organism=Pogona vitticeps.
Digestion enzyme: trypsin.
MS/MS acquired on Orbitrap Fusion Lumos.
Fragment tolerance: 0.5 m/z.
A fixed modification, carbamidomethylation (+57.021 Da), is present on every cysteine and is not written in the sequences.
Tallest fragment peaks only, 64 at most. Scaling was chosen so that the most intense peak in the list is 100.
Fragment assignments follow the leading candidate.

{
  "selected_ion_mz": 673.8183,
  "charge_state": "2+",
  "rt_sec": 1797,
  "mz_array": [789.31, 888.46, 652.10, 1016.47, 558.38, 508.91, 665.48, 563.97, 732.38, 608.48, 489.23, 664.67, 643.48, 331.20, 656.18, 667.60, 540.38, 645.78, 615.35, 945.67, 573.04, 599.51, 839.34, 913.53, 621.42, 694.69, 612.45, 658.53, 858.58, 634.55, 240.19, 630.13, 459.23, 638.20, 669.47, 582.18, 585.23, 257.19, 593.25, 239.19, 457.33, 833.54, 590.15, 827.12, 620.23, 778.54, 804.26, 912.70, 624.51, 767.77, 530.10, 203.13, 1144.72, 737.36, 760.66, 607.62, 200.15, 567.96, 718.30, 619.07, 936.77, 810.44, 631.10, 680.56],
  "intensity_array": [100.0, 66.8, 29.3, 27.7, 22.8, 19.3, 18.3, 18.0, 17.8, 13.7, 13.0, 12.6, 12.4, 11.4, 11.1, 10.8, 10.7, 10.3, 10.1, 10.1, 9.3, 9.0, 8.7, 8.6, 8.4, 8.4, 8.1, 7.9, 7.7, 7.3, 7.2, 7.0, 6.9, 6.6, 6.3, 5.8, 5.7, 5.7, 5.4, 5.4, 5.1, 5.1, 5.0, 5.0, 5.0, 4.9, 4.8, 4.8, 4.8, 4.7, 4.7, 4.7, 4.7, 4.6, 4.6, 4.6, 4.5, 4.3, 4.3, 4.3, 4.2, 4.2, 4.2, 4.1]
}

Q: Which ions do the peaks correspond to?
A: [(203.13, "b2"), (331.20, "b3"), (459.23, "b4"), (489.23, "y4"), (508.91, "y10++"), (540.38, "b5-H2O"), (558.38, "b5"), (563.97, "y11-H2O++"), (573.04, "y11++"), (599.51, "y12-H2O++"), (608.48, "y12++"), (615.35, "b6"), (664.67, "precursor-H2O++"), (732.38, "y7"), (789.31, "y8"), (858.58, "b9"), (888.46, "y9"), (1016.47, "y10")]

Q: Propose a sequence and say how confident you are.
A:
1) MAQKVGGADGCPR [0.99]

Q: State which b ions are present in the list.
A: b2, b3, b4, b5, b6 and b9.

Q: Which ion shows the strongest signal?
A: The peak at m/z 789.31 is y8: the last 8 residues (GGADGCPR), charge 1+.

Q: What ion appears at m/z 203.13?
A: m/z 203.13: b2, the first 2 residues (MA), charge 1+.

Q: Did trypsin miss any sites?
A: 1 (after K4).